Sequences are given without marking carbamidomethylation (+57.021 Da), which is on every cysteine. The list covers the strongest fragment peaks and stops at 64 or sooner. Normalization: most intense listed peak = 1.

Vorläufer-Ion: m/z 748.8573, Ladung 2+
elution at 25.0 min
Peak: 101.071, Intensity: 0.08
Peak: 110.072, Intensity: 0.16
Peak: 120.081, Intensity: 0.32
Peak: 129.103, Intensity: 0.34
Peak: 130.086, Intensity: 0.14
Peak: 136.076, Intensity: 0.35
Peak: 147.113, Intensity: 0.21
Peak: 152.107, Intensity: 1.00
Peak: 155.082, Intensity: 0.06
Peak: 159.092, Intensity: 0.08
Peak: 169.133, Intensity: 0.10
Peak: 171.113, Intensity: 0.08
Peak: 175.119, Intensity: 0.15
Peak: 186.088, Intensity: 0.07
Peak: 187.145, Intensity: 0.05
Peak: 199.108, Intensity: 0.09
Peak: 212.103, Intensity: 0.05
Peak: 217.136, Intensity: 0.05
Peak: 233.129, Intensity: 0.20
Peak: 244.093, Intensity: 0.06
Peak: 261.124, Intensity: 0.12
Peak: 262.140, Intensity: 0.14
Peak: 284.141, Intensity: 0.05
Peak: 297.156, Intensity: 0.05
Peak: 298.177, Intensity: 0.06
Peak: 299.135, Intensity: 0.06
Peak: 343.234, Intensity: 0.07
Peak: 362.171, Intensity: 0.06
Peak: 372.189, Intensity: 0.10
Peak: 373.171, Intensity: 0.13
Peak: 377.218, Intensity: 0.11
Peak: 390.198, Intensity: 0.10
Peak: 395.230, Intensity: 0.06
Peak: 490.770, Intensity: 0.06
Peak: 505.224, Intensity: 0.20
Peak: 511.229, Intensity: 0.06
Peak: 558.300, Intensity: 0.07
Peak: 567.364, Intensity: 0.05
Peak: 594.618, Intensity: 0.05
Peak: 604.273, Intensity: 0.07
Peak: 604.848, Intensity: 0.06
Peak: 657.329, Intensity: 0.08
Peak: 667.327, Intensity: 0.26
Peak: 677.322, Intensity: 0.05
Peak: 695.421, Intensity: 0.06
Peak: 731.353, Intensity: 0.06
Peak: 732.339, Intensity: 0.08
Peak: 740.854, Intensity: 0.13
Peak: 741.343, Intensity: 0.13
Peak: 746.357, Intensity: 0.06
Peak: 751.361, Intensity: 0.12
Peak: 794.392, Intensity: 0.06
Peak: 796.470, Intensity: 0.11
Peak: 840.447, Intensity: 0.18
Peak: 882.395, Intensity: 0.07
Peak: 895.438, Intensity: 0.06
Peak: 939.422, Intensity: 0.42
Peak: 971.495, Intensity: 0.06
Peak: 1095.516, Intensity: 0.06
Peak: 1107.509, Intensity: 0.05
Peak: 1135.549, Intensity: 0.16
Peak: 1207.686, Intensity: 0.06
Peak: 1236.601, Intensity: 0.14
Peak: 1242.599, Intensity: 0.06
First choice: YPTK[Crotonyl]GMFVDQDK - near certain
PTMs: crotonylation on K4
Mass error: -1.1 ppm
Matched intensity: 55%
Observed mass: 1495.700 Da
Peak annotations: Q immonium at 101.07; F immonium at 120.08; y1-H2O at 129.10; y1-NH3 at 130.09; Y immonium at 136.08; y1 at 147.11; internal PT-CO at 171.11; internal PT at 199.11; a2 at 233.13; internal DQ at 244.09; b2 at 261.12; y2 at 262.14; internal TK[Crotonyl] at 298.18; b3 at 362.17; y3-H2O at 372.19; y3-NH3 at 373.17; internal PTK[Crotonyl]-H2O at 377.22; y3 at 390.20; internal PTK[Crotonyl] at 395.23; y4 at 505.22; b4 at 558.30; y11^2 at 667.33; b6 at 746.36; y6 at 751.36; y7 at 882.40; y8 at 939.42; b9 at 1107.51; y9 at 1135.55; y10 at 1236.60

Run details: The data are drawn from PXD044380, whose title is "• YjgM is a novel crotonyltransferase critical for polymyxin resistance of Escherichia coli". Sample from Escherichia coli. The study asks whether lysine crotonylation occurs in Escherichia coli and how the crotonyltransferase YjgM affects polymyxin resistance through crotonylation of PmrA. Crotonylated peptides were enriched from whole-cell protein digests and analysed by LC-MS/MS. Only one wild-type run is deposited here. Sample conditions: material: whole-cell protein; genotype: wild type; extract: crotonyl-lysine peptide enrichment. Enzymatic digestion was performed using trypsin. Measured on Q Exactive (HCD).